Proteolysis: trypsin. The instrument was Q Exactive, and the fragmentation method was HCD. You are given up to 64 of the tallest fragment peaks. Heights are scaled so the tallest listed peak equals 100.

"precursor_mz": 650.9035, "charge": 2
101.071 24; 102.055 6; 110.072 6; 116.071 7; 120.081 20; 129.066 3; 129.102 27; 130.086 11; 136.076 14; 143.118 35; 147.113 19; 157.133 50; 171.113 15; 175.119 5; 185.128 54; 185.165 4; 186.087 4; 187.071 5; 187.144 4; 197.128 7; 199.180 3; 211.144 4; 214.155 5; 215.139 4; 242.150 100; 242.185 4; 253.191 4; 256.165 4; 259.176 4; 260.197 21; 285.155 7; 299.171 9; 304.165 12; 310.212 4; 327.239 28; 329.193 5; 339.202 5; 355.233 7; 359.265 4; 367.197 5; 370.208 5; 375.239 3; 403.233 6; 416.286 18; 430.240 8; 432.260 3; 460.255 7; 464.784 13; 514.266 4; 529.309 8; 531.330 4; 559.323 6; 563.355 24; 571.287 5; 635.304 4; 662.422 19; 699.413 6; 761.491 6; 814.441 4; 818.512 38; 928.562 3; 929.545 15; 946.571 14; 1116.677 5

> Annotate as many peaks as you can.
147.113	y1 +K
260.197	y2 +L
359.265	y3 +V
416.286	y4 +G
563.355	y5 +F
662.422	y6 +V
761.491	y7 +V
818.512	y8 +G
946.571	y9 +Q
1116.677	y11 +GL
185.128	b2 +LA
242.150	b3 +G
355.233	b4 +L
129.102	y1-H2O
130.086	y1-NH3
242.185	y2-H2O
929.545	y9-NH3
157.133	a2
214.155	a3
327.239	a4
129.066	internal AG
143.118	internal GL-CO
171.113	internal GL
186.087	internal QG
256.165	internal GVV
285.155	internal QGV
299.171	internal GLQ
304.165	internal VFG
370.208	internal AGLQ
403.233	internal GVVF
101.071	Q immonium
120.081	F immonium

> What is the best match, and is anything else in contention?
  LAGLQGVVFGVLK (99%)

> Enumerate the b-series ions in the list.
b2, b3 and b4.

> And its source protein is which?
PF03932 family protein CutC (cutC, B6EK72), residues 85 to 97.

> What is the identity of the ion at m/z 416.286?
m/z: 416.286 | Ion: y4 | Description: the last 4 residues (GVLK), charge 1+

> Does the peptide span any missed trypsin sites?
None were missed.